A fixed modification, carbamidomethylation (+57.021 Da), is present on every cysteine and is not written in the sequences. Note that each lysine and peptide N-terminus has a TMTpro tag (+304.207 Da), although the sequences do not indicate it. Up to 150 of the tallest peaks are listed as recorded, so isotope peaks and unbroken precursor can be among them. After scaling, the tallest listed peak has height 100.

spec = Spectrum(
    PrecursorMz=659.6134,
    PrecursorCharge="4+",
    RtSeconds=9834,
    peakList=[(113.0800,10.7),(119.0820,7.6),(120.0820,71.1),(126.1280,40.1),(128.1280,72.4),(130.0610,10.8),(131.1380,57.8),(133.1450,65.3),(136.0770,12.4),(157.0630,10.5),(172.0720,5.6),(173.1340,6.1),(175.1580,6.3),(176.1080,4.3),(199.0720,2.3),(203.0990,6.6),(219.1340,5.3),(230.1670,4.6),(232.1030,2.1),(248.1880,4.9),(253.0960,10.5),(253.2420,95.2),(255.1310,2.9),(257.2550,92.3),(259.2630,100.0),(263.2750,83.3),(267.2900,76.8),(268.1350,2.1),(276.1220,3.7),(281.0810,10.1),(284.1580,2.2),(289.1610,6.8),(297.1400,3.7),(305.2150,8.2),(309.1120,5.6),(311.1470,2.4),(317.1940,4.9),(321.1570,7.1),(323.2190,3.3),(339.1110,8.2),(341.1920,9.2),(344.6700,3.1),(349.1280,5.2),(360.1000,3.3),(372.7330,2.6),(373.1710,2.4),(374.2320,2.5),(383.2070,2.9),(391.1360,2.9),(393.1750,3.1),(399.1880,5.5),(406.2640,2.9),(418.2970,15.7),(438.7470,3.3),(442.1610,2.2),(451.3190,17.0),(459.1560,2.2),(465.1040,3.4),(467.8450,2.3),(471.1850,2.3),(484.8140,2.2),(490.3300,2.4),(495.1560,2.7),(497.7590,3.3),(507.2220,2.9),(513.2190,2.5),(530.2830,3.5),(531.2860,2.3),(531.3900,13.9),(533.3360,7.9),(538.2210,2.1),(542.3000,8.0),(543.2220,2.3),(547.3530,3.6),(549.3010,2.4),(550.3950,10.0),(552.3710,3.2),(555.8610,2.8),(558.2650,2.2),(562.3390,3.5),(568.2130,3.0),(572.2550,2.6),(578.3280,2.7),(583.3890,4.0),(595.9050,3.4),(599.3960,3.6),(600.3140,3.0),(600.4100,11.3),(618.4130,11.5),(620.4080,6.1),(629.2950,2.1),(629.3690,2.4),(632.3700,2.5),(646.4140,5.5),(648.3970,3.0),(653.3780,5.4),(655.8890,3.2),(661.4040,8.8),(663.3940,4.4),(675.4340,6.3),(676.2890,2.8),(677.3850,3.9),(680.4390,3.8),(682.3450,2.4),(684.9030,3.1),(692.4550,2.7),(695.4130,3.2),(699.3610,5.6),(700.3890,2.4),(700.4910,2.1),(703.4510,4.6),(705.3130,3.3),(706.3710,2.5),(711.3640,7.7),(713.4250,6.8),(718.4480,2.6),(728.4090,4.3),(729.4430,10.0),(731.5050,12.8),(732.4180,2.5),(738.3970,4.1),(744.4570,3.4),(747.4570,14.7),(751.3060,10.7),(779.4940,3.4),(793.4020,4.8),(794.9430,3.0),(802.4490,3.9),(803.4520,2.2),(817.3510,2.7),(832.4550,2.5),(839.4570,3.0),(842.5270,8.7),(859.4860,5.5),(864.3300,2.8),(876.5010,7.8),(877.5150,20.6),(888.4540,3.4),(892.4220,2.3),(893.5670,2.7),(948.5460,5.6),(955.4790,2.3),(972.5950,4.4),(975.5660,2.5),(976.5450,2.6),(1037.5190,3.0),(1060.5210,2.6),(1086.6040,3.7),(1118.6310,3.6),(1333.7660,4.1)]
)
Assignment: LLSEEVFDFSSGQITQVK
Conf.: 90%
Modifications: only the fixed ones | Monoisotopic mass: 2634.4402 Da | Explained intensity: 29% | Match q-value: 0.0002 | Neutral mass: 2634.424 Da
Fragment assignments:
  451.32 y1
  550.40 y2
  779.49 y4
  418.30 b1
  618.41 b3
  747.46 b4
  876.50 b5
  975.57 b6
  600.41 b3-H2O
  729.44 b4-H2O
  120.08 imm F
  305.22 tag ion
  126.13 tag reporter
  128.13 tag reporter
  131.14 tag reporter
  133.15 tag reporter

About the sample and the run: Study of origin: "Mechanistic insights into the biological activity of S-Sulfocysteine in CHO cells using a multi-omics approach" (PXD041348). Organism of origin: Cricetulus griseus. Conditions of this sample: run type: fraction series; strain: CHO-K1 GS; material: cells; extract: tryptic peptides, high pH reversed-phase fraction; fraction: fraction 3. Digested with trypsin. The peptides were measured on timsTOF Pro.